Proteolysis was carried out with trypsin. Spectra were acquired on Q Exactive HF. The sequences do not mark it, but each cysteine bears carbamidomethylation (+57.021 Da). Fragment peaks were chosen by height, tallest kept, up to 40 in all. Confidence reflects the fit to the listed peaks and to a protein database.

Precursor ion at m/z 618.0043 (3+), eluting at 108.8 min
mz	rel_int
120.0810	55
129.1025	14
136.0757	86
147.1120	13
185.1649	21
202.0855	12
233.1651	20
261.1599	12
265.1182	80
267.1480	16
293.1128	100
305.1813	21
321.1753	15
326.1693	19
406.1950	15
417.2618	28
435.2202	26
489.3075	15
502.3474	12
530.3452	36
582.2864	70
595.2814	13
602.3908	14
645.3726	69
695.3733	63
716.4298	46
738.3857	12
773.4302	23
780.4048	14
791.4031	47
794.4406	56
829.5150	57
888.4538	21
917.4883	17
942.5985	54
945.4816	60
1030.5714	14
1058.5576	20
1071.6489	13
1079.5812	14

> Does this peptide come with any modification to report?
Yep: deamidation on N7.

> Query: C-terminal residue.
Lysine, written K.

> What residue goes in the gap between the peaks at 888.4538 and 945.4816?
Gap 57.0278: glycine (G), residue mass 57.0215.

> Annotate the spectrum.
147.1120: y1
321.1753: y3
435.2202: y4
582.2864: y5
695.3733: y6
794.4406: y7
1079.5812: y10
417.2618: b3
530.3452: b4
645.3726: b5
773.4302: b6
888.4538: b7
945.4816: b8
1058.5576: b9
129.1025: y1-H2O
502.3474: a4
917.4883: a8
1030.5714: a9
233.1651: int. FI-CO
261.1599: int. FI
120.0810: immonium F

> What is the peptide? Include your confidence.
- RFIIDQN(deam)GIVIFNSSK 0.99

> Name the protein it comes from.
Methyl-accepting transducer domain-containing protein (HCBAA847_0440, A0AAI8MMK2), residues 236 to 251 (shared; other genes: 1).

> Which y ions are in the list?
y1, y3, y4, y5, y6, y7 and y10.

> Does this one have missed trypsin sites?
Count: 1. Location: after R1.

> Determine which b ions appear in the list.
b3, b4, b5, b6, b7, b8 and b9.